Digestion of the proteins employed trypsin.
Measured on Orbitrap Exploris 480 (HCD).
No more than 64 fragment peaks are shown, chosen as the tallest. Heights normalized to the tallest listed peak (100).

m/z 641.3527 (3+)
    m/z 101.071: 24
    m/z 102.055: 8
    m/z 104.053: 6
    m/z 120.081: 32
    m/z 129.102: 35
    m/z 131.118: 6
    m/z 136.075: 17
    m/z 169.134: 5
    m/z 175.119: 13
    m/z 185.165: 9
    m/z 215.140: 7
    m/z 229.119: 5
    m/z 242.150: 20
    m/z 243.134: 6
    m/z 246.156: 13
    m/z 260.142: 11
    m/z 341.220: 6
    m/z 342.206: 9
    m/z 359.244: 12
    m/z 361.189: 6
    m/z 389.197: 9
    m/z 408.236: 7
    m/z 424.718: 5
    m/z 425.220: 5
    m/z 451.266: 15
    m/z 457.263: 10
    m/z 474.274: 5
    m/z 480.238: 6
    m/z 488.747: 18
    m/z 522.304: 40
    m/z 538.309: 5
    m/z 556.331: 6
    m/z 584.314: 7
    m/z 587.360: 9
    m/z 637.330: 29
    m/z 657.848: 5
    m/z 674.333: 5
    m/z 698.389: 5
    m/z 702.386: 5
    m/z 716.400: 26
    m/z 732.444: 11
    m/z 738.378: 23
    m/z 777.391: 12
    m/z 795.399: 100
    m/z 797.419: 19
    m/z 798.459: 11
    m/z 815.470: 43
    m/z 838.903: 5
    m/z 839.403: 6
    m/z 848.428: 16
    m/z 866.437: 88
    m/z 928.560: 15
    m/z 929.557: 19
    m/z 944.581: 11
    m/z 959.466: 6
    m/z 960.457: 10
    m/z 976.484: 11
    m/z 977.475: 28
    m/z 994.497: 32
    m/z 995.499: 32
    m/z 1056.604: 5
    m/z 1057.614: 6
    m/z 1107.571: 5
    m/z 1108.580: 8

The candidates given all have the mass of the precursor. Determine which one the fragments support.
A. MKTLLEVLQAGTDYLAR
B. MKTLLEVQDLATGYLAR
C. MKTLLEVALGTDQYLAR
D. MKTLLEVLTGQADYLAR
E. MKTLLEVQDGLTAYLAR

A: MKTLLEVLQAGTDYLAR. Count of matched b and y ions: 19 for A, 12 for B, 14 for C, 15 for D and 12 for E.

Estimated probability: 99%
Interpreted peaks: 101.071 -> Imm-Q | 102.055 -> Imm-E | 104.053 -> Imm-M | 136.075 -> Imm-Y | 175.119 -> y1 | 215.140 -> internal-TL | 229.119 -> internal-EV | 242.150 -> internal-LQ | 243.134 -> internal-LE | 246.156 -> y2 | 260.142 -> b2 | 341.220 -> internal-VLQ | 359.244 -> y3 | 361.189 -> b3 | 389.197 -> y7-H2O++ | 408.236 -> b7++ | 424.718 -> y8-H2O++ | 425.220 -> y8-H2O++ 13C | 457.263 -> internal-TLLE | 474.274 -> b4 | 488.747 -> y9-H2O++ | 522.304 -> y4 | 587.360 -> b5 | 637.330 -> y5 | 698.389 -> b6-H2O | 716.400 -> b6 | 738.378 -> y6 | 777.391 -> y7-H2O | 795.399 -> y7 | 815.470 -> b7 | 848.428 -> y8-H2O | 866.437 -> y8 | 928.560 -> b8 | 976.484 -> y9-H2O | 977.475 -> y9-NH3 | 994.497 -> y9 | 995.499 -> y9 13C | 1056.604 -> b9 | 1057.614 -> b9 13C | 1107.571 -> y10